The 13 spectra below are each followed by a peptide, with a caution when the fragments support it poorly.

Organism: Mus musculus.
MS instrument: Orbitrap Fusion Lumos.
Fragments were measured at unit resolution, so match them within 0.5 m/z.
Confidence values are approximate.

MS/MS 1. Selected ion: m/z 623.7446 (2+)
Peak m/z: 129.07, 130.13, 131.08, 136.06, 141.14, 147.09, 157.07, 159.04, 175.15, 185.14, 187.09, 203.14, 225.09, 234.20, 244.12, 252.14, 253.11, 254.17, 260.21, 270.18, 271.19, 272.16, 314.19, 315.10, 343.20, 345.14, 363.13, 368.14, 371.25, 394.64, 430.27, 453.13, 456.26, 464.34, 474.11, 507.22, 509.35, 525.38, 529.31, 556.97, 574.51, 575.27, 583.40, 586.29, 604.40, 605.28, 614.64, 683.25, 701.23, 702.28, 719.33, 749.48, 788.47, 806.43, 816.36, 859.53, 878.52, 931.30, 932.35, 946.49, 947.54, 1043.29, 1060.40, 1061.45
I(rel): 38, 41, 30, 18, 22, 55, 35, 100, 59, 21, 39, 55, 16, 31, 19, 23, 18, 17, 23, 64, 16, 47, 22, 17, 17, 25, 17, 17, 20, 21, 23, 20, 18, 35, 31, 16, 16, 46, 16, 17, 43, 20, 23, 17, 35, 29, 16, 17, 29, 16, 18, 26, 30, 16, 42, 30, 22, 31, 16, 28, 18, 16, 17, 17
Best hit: SDSAS(ph)DSQEIK
Match confidence: 0.50
Other candidates: SDS(ph)ASDSQEIK (0.45)
The site of the modification is ambiguous.
Explained peaks for the first candidate: 175.15 -> a2; 147.09 -> y1; 203.14 -> b2; 272.16 -> b3-H2O; 574.51 -> precursor-H3PO4++; 129.07 -> y1-H2O; 604.40 -> y5; 859.53 -> y8-H3PO4; 788.47 -> y7-H3PO4; 946.49 -> y9-H3PO4; 260.21 -> y2; 430.27 -> b5-H3PO4 or y8-H3PO4++; 185.14 -> b2-H2O; 371.25 -> y3-H2O; 719.33 -> y6; 947.54 -> y9-H3PO4 isotope; 343.20 -> b4-H2O; 586.29 -> y5-H2O; 614.64 -> precursor-H2O++

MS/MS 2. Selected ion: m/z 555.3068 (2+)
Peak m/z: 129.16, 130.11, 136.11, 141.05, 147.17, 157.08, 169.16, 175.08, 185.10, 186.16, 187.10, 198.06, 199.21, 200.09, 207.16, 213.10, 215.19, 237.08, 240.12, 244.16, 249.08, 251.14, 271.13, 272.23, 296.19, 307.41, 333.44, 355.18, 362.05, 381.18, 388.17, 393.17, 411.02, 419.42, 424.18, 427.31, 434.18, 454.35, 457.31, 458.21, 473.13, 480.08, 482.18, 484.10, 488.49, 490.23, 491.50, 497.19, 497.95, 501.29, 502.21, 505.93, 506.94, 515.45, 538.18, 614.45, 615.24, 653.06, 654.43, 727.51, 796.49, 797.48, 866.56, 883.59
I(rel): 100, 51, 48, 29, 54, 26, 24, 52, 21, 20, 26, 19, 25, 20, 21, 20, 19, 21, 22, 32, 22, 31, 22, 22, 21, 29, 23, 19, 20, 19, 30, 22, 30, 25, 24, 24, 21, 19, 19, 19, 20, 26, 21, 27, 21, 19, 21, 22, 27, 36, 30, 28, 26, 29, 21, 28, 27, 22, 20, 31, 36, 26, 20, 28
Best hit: KSS(ph)IIIVNR
Match confidence: 0.55
Other candidates: KS(ph)SIIIVNR (0.40)
The site of the modification is ambiguous.
Explained peaks for the first candidate: 175.08 -> y1; 501.29 -> y4; 796.49 -> y7-H3PO4; 727.51 -> y6; 251.14 -> y4++; 388.17 -> y3; 614.45 -> y5; 883.59 -> y8-H3PO4; 157.08 -> y1-H2O; 419.42 -> b8-H3PO4++; 271.13 -> y2-H2O; 198.06 -> b2-H2O; 355.18 -> a3

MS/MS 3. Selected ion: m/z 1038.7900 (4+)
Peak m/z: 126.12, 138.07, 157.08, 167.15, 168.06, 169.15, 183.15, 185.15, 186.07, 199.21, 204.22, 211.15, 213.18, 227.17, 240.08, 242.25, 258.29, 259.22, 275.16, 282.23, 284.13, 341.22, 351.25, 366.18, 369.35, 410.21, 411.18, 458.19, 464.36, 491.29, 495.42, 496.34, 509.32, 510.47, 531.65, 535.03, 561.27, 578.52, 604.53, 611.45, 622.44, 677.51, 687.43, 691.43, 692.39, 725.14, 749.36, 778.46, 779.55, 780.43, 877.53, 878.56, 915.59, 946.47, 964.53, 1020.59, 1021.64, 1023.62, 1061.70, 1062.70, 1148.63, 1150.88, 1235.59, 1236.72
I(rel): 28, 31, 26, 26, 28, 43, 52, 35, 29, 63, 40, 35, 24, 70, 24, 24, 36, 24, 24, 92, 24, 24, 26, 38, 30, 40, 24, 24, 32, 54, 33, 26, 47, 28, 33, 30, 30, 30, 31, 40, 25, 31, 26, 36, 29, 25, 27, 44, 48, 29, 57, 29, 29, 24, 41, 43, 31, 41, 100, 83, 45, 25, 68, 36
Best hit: unassigned

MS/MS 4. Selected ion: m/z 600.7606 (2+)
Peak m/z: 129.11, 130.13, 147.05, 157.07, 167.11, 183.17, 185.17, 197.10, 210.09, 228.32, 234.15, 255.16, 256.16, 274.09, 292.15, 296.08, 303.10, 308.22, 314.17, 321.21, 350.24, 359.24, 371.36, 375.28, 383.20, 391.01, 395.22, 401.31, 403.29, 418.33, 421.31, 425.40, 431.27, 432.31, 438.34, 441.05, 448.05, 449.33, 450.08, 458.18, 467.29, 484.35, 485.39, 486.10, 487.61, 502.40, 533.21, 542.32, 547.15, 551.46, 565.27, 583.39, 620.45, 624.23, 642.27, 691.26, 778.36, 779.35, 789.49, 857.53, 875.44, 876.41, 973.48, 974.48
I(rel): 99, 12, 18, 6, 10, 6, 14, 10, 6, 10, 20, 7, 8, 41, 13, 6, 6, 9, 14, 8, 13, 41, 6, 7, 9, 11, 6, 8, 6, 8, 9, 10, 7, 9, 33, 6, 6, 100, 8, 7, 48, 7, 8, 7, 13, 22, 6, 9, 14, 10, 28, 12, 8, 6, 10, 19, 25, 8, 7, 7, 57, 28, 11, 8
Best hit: KVPSAS(ph)DSDSK
Match confidence: 0.45
Other candidates: KVPSASDSDS(ph)K (0.30); KVPSASDS(ph)DSK (0.15); KVPS(ph)ASDSDSK (0.10)
The site of the modification is ambiguous.
Explained peaks for the first candidate: 129.11 -> y1-H2O; 875.44 -> y9-H3PO4; 438.34 -> y9-H3PO4++; 778.36 -> y8-H3PO4; 234.15 -> y2; 691.26 -> y7-H3PO4; 147.05 -> y1; 973.48 -> y9; 551.46 -> y5; 228.32 -> b2; 308.22 -> b3-NH3; 779.35 -> y8-H3PO4 isotope; 620.45 -> y6-H3PO4; 789.49 -> y7; 533.21 -> y5-H2O; 210.09 -> b2-H2O

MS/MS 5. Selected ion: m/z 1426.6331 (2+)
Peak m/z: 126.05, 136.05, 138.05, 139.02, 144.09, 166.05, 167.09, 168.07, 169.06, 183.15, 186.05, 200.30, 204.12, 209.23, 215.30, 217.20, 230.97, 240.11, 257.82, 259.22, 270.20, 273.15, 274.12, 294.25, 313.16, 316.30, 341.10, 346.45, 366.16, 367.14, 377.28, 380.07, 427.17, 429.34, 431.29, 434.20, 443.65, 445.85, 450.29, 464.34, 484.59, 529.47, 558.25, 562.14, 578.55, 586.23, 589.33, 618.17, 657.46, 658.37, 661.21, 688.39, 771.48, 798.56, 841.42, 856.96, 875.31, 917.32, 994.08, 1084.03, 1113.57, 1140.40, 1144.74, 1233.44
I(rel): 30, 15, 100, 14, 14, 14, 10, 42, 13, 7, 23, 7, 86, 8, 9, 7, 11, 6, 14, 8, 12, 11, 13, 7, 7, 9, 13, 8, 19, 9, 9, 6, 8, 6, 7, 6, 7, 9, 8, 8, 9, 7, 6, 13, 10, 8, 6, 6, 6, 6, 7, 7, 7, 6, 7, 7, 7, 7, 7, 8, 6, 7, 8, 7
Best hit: unassigned

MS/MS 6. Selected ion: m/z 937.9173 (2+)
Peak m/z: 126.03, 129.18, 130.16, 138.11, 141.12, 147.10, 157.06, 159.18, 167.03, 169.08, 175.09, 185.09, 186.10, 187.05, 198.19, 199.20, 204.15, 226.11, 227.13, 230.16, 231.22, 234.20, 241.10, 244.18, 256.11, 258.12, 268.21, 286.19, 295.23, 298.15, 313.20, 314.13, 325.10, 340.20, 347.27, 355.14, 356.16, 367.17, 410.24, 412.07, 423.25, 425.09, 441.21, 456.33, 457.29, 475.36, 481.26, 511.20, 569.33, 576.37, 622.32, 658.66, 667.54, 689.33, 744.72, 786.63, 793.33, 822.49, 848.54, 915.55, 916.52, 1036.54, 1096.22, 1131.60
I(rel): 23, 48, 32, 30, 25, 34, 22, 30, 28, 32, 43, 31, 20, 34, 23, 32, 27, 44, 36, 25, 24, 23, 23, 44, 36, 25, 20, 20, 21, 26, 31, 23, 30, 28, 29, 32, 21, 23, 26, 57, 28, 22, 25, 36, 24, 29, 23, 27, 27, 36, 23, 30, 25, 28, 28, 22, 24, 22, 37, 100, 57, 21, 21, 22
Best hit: VSS(ph)SSSESEPELTQLSK
Match confidence: 0.30
Other candidates: VS(ph)SSSSESEPELTQLSK (0.25); VSSS(ph)SSESEPELTQLSK (0.20); VSSSS(ph)SESEPELTQLSK (0.10)
The site of the modification is ambiguous.
Explained peaks for the first candidate: 915.55 -> y8; 916.52 -> y8 isotope; 129.18 -> y1-H2O; 576.37 -> y5; 256.11 -> b3-H3PO4; 147.10 -> y1; 187.05 -> b2; 169.08 -> b2-H2O; 159.18 -> a2; 347.27 -> y3; 475.36 -> y4; 423.25 -> b4-H2O; 689.33 -> y6; 441.21 -> b4; 234.20 -> y2; 1131.60 -> y10

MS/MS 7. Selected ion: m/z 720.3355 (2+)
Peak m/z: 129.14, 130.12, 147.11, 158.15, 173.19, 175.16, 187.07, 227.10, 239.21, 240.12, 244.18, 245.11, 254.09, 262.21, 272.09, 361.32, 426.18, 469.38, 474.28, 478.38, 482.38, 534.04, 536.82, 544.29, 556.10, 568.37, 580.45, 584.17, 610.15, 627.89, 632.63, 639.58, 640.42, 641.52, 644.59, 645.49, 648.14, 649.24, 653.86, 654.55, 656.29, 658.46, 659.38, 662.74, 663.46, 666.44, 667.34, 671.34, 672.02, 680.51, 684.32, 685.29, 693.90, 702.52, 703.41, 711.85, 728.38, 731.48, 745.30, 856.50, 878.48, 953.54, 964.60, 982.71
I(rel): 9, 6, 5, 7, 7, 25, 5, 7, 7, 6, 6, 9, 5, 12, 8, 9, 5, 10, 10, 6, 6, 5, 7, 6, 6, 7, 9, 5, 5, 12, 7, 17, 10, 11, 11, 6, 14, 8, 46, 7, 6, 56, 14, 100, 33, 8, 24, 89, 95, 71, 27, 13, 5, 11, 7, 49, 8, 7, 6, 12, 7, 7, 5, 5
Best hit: QGSGRES(ph)PSLVSR
Match confidence: 0.90
Other candidates: none in contention
PTMs: phosphorylation on S7
Chemical formula: C54H95N20O24P
Cleavages seen: 6 of 12
Explained peaks: 671.34 -> precursor-H3PO4++; 658.46 -> y6; 684.32 -> b7-H3PO4; 175.16 -> y1; 659.38 -> y6 isotope; 685.29 -> b7-H3PO4 isotope; 627.89 -> y11++; 262.21 -> y2; 856.50 -> y8-H3PO4; 474.28 -> y4; 361.32 -> y3; 245.11 -> a3 or y2-NH3; 244.18 -> y2-H2O; 544.29 -> y5-NH3

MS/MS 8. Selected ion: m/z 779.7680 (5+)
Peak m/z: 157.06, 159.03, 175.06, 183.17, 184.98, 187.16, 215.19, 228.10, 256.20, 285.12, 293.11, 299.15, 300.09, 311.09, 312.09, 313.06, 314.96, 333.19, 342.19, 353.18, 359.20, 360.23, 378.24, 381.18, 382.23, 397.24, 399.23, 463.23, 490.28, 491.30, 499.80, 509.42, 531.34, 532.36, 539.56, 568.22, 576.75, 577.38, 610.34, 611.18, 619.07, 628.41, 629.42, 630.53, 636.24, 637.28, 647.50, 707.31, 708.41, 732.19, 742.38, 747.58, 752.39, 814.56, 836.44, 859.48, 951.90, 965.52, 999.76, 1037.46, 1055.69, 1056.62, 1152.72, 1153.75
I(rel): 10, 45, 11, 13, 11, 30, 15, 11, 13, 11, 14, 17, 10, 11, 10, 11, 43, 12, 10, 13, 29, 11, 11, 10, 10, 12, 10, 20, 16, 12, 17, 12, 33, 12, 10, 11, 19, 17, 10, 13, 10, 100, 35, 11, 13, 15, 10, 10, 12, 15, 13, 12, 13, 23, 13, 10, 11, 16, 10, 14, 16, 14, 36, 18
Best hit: no reliable match

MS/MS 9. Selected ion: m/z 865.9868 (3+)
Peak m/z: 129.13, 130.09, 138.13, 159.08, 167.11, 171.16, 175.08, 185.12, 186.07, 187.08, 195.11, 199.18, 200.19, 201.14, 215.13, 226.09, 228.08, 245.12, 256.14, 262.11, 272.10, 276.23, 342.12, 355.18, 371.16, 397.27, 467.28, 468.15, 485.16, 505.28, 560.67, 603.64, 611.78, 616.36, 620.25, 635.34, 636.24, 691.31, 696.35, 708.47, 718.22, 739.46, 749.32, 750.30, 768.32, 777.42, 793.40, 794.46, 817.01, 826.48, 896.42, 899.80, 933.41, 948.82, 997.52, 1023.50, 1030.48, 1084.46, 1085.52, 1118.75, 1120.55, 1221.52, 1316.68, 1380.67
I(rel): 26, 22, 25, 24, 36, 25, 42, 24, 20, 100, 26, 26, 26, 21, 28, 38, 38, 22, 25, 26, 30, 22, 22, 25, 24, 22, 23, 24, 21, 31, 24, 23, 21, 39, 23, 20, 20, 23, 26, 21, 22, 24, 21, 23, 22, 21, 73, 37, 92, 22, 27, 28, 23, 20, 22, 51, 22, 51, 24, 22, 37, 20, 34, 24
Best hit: no confident match

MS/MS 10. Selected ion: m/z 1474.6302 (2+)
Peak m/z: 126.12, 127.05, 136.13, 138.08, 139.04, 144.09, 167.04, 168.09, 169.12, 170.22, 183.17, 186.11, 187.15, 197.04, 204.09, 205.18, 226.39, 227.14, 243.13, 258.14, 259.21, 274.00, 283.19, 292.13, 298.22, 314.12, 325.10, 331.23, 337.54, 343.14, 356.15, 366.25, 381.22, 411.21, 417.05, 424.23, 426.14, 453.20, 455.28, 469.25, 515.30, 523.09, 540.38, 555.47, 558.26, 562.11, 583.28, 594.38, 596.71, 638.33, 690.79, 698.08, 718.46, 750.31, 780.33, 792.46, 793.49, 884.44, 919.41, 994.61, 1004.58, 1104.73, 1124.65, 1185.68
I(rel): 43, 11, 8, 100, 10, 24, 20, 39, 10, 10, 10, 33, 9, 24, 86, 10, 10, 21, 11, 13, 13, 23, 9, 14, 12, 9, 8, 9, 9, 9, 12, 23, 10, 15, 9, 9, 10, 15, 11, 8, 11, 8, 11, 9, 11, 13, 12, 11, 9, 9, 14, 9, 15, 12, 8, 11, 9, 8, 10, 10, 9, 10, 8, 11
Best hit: unknown

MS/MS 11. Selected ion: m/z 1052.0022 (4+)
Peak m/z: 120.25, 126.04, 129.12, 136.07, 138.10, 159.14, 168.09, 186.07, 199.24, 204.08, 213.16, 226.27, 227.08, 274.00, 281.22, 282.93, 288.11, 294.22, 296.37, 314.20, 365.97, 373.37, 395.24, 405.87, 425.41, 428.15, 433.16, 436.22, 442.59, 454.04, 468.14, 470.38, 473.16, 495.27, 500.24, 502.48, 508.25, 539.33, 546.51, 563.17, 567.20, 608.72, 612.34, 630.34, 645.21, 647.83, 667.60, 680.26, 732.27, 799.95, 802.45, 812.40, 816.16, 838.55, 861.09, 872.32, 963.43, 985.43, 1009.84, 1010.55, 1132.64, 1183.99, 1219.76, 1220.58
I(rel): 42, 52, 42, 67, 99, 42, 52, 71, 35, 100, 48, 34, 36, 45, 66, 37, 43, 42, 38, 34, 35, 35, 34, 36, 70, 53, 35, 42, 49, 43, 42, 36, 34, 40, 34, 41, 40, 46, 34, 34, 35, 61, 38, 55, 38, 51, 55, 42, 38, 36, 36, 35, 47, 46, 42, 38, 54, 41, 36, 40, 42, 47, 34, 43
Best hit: unknown

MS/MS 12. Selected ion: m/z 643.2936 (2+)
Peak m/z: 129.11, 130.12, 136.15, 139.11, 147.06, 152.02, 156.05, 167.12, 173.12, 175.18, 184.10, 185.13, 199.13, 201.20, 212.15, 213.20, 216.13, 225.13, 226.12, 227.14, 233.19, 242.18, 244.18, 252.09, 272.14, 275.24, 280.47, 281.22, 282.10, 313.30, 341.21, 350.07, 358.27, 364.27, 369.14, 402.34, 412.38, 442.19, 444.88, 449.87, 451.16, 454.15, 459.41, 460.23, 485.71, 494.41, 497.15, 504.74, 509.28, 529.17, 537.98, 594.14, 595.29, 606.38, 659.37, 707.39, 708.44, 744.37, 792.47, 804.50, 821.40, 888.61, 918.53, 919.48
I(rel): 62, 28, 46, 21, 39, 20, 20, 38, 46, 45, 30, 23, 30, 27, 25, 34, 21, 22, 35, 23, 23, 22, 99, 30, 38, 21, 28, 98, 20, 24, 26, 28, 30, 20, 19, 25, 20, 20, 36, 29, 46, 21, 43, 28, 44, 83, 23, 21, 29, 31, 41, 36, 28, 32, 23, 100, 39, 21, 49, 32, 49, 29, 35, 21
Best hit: ISS(ph)PNTFTNPK
Match confidence: 0.95
Other candidates: none in contention
PTMs: phosphorylation on S3
Chemical formula: C53H85N14O21P
Cleavages seen: 9 of 10
Explained peaks: 707.39 -> y6; 244.18 -> y2; 494.41 -> y9-H3PO4++; 129.11 -> y1-H2O; 821.40 -> y7; 173.12 -> a2; 459.41 -> y4; 537.98 -> y10-H3PO4++; 147.06 -> y1; 708.44 -> y6 isotope; 594.14 -> precursor-H3PO4++; 918.53 -> y8; 606.38 -> y5; 358.27 -> y3; 350.07 -> b3-H2O; 201.20 -> b2; 341.21 -> y3-NH3; 919.48 -> y8 isotope

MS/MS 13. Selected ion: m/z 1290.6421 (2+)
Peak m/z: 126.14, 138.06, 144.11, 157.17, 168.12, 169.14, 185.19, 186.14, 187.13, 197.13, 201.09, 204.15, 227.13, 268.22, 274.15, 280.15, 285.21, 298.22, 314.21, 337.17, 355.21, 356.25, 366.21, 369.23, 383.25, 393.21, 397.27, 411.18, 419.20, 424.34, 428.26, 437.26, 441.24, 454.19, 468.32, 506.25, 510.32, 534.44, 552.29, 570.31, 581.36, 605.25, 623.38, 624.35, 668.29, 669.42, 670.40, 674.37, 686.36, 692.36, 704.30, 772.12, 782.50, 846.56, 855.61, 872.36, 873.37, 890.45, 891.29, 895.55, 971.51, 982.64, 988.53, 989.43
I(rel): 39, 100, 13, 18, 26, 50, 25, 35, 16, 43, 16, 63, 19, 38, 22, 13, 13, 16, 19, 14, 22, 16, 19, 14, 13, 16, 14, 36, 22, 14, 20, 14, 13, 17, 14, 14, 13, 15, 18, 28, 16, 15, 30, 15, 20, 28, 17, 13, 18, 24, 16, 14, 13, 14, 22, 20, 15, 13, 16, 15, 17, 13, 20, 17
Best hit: no reliable match